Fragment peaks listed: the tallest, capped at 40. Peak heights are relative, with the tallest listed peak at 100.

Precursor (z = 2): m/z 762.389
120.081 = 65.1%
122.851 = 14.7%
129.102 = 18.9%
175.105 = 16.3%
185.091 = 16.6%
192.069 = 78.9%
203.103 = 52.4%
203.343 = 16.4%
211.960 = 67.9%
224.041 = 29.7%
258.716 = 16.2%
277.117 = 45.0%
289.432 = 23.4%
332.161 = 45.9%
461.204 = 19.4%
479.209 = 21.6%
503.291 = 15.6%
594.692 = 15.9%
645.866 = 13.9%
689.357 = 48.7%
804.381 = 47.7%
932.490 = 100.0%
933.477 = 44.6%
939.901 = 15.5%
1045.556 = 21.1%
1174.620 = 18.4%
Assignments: 503.291 (y4); 689.357 (y6); 804.381 (y7); 932.490 (y8); 1045.556 (y9); 1174.620 (y10); 203.103 (b2); 479.209 (b4); 185.091 (b2-H2O); 332.161 (b3-H2O); 461.204 (b4-H2O); 175.105 (a2); 277.117 (int. FE); 120.081 (imm. F)
Best match: TTFEIKDGETVQR
Match confidence: 99%
PTMs: none; Elemental formula: C65H106N18O24; Calculated monoisotopic mass: 1522.7627 Da; Intensity explained: 60%; Bond coverage: 7 of 12; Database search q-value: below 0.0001; Protein match: Surfactin synthase subunit 1 (srfAA, P27206); Taxon: Bacillus subtilis; Order not shown by the fragments: G8-E9, T10-R13

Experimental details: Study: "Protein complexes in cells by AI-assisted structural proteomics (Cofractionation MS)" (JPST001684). Taxonomy: Bacillus subtilis subsp. subtilis str. 168. Sample conditions: strain: 168. The proteins were cleaved with trypsin. Data acquired on Q Exactive.